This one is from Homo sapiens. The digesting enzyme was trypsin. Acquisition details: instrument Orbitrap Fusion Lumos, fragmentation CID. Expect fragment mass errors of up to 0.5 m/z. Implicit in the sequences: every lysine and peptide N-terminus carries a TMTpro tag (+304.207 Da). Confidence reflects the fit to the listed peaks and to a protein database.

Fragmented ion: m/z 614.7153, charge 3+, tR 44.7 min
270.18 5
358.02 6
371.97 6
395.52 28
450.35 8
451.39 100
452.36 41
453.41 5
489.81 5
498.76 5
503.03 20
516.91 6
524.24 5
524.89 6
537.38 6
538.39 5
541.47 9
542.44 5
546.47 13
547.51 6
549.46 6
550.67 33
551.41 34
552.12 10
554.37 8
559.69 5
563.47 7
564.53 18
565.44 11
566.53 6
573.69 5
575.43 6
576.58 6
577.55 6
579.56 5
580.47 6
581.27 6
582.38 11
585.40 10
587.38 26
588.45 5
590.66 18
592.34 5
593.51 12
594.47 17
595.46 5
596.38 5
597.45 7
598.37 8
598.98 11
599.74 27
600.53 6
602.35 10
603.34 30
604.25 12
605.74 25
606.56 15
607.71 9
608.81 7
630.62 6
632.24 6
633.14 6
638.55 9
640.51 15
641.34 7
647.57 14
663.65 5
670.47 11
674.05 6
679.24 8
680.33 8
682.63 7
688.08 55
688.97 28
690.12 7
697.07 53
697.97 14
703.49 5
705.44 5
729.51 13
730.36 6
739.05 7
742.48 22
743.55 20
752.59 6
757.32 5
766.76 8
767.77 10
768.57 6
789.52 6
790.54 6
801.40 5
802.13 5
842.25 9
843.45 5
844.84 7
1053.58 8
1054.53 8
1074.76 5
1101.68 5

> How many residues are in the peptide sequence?
Residue count: 11.

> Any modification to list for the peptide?
Nope.

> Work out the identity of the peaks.
- y4 2+, 395.52
- y1, 451.39
- y1 iso1, 452.36
- b2, 546.47
- y7 2+, 550.67
- y2, 564.53
- b4, 742.48
- y4, 789.52
- b7, 1053.58

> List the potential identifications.
IQPVPVDPQIK
Estimated confidence: confident, 99%

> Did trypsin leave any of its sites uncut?
Count: 0.

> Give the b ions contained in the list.
b2, b4 and b7.